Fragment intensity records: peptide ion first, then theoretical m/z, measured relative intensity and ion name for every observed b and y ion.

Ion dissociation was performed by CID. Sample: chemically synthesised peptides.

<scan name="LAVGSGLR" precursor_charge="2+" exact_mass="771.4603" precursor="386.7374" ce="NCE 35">
<mzs>175.119 185.128 284.197 294.677 330.195 341.218 345.224 428.250 432.257 485.272 489.278 588.346 659.383</mzs>
<intensities>2 47 16 19 2 4 6 3 9 2 52 100 7</intensities>
<assignment>"y_1" "b_2" "b_3" "y_6++" "y_7++" "b_4" "y_3" "b_5" "y_4" "b_6" "y_5" "y_6" "y_7"</assignment>
</scan>

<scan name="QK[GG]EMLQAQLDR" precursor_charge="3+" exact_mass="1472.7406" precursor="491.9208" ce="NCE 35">
<mzs>175.119 266.148 290.146 301.666 365.696 371.204 372.689 403.230 422.238 436.718 472.237 500.246 531.289 536.266 552.279 592.808 602.326 631.287 650.322 673.348 730.384 744.371 872.429 943.467</mzs>
<intensities>5 6 20 19 28 3 11 51 13 41 31 1 62 18 4 8 100 6 4 1 22 11 7 2</intensities>
<assignment>"y_1" "y_4++" "y_2" "y_5++" "y_6++" "b_2" "b_5++" "y_3" "y_7++" "b_6++" "b_7++" "b_3" "y_4" "b_8++" "y_9++" "b_9++" "y_5" "b_4" "b_10++" "y_10++" "y_6" "b_5" "b_6" "b_7"</assignment>
</scan>

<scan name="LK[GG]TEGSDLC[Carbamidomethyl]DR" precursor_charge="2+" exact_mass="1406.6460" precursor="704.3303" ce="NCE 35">
<mzs>290.146 339.647 356.229 450.177 457.277 563.261 586.320 643.341 647.788 678.288 730.373 765.320 822.341 845.400 951.384 958.484 1052.431 1118.515 1233.542</mzs>
<intensities>2 2 26 8 11 15 8 3 23 10 3 7 30 7 25 6 100 2 5</intensities>
<assignment>"y_2" "y_5++" "b_2" "y_3" "b_3" "y_4" "b_4" "b_5" "y_10++" "y_5" "b_6" "y_6" "y_7" "b_7" "y_8" "b_8" "y_9" "b_9" "b_10"</assignment>
</scan>

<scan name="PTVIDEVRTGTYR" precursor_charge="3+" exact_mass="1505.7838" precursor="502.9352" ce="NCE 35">
<mzs>199.108 298.176 377.204 411.260 426.738 439.230 491.259 526.287 548.773 585.312 597.299 605.315 654.849 655.330 705.373</mzs>
<intensities>8 3 1 3 59 2 14 5 29 18 3 48 100 95 59</intensities>
<assignment>"b_2" "b_3" "y_6++" "b_4" "y_7++" "y_3" "y_8++" "b_5" "y_9++" "b_11++" "y_5" "y_10++" "y_11++" "b_6" "y_12++"</assignment>
</scan>